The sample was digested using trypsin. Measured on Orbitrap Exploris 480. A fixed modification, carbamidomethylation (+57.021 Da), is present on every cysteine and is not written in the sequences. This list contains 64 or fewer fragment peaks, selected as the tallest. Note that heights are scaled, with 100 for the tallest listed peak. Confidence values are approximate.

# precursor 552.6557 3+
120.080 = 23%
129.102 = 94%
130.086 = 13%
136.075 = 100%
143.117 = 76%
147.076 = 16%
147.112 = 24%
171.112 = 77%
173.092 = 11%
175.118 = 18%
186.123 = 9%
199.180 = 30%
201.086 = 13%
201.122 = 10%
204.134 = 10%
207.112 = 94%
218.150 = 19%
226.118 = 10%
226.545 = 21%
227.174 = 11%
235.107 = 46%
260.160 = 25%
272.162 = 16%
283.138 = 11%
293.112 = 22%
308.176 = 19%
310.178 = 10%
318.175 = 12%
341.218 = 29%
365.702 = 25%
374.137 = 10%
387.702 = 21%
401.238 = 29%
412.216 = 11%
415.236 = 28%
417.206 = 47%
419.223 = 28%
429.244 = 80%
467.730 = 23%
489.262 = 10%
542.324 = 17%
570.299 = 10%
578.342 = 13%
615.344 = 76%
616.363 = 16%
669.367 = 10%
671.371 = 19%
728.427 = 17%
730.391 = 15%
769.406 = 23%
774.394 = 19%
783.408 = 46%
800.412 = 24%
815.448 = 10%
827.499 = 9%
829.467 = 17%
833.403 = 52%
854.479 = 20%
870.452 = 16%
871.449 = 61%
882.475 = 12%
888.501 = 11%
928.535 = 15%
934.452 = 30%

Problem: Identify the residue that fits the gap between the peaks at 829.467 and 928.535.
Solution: Taking the difference yields 99.068, in agreement with valine (V), residue mass 99.068.

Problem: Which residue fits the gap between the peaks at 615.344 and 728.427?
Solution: For a gap of 113.083, the match is leucine or isoleucine (L/I), with residue mass 113.084.

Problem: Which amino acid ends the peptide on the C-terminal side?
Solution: Lysine, written K.

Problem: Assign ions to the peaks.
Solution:
y1 147.11
y2 204.13
y3 318.18
y4 419.22
y6 615.34
y6++ 308.18
y7 728.43
y8 827.50
b2 227.17
b6 730.39
b6++ 365.70
b7 829.47
b7++ 415.24
b8 928.54
y1-H2O 129.10
y1-NH3 130.09
y2-H2O 186.12
a2 199.18
internal PVTN 412.22

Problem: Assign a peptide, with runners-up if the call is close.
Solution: ILTHHQVVLPVTNGK, 99%